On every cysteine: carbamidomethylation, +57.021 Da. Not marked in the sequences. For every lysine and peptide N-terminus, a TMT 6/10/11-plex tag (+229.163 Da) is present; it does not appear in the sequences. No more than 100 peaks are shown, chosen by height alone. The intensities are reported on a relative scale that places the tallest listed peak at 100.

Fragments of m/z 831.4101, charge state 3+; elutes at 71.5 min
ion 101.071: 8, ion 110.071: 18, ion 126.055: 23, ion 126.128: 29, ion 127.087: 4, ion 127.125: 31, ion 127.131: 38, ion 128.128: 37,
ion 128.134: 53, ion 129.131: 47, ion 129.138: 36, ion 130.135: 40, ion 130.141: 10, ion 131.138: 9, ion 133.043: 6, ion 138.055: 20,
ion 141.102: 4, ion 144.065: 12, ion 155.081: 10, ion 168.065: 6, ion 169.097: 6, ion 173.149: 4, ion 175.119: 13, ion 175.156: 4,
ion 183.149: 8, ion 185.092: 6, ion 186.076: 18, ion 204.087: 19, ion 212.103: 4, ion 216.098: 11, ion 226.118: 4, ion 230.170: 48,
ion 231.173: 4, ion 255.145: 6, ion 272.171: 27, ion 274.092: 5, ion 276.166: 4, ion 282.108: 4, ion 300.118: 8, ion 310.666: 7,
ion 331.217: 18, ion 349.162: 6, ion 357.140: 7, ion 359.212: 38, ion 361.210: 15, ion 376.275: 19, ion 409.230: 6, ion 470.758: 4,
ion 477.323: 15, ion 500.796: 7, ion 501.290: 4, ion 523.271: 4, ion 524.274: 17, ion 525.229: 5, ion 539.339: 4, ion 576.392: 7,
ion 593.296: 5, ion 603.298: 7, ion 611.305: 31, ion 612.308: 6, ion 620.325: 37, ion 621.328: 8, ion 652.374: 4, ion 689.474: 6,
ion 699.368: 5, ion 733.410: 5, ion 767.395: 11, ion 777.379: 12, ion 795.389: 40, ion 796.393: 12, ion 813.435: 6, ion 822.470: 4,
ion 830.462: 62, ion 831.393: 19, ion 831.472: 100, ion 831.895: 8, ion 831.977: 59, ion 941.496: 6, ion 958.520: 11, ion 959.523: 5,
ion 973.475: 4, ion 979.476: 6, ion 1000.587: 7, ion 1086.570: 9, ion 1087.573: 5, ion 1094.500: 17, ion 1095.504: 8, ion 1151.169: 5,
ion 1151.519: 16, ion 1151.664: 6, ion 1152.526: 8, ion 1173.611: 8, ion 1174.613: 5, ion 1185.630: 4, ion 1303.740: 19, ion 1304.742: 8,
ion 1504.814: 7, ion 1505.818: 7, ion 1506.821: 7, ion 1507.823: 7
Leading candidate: MYSPSPSDGPASQQPLPNHPR
Match probability: 0.99
Error: -1.3 ppm
Share of listed intensity explained: 56%
Backbone bonds with an ion: 16 of 20
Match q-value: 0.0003
Precursor neutral mass: 2491.208 Da
Order not shown by the fragments: P4-S5, P6-S7, P10-A11, Q14-P15
Ion assignments: 175.12: y1+, 272.17: y2+, 409.23: y3+, 523.27: y4+, 620.33: y5+, 310.67: y5++, 733.41: y6+, 958.52: y8+, 1086.57: y9+, 1173.61: y10+, 361.21: b1+, 524.27: b2+, 611.31: b3+, 795.39: b5+, 979.48: b7+, 1094.50: b8+, 1151.52: b9+, 255.15: y2-NH3+, 603.30: y5-NH3+, 813.44: y7-NH3+, 941.50: y8-NH3+, 593.30: b3-H2O+, 777.38: b5-H2O+, 767.40: a5+, 226.12: int. GPA, 282.11: int. PSD-H2O, 300.12: int. PSD, 349.16: int. PNH, 357.14: int. PSDG, 525.23: int. PSDGPA, 101.07: Q immonium, 110.07: H immonium, 230.17: cleaved tag, 126.13: reporter, 127.13: reporter, 127.13: reporter, 128.13: reporter, 128.13: reporter, 129.13: reporter, 129.14: reporter, 130.14: reporter, 130.14: reporter, 131.14: reporter, 231.17: cleaved tag iso1, 612.31: b3+ iso1, 621.33: y5+ iso1, 796.39: b5+ iso1, 959.52: y8+ iso1, 1087.57: y9+ iso1, 1095.50: b8+ iso1, 1152.53: b9+ iso1, 1174.61: y10+ iso1
Apparently also in the isolation window: EPSGGSGTALVTK, charge 2, m/z 831.48; its peaks: 376.28: y1+, 477.32: y2+, 576.39: y3+, 689.47: y4+, 973.48: b9+, 1185.63: b11+, 1303.74: y12+

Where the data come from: The biological material was derived from Mus musculus. The sample: material: primary lung fibroblasts; tmt channels: control, hypoosmotic, hyperosmotic, low temperature, high temperature (duplicates) mixed in one run. Protease for the digest: trypsin. Fragmentation by HCD; spectra measured on Q Exactive.